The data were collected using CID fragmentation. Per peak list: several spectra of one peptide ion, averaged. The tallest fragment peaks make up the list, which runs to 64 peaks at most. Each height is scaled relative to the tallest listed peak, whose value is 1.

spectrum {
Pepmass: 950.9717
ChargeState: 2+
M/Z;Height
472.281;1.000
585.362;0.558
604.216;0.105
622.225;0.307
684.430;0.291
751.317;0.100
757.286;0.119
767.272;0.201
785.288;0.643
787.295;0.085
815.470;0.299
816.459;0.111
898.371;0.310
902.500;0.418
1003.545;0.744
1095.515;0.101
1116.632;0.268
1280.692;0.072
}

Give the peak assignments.
472.281 is y4 | 585.362 is y5 | 684.430 is y6 | 815.470 is y7 | 902.500 is y8 | 1003.545 is y9 | 1116.632 is y10 | 622.225 is b5 | 785.288 is b6 | 898.371 is b7 | 604.216 is b5-H2O | 767.272 is b6-H2O | 757.286 is a6

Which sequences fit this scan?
{"ESFEEYITSMVLPSLR": "secure, 99%"}

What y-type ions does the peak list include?
y4, y5, y6, y7, y8, y9 and y10.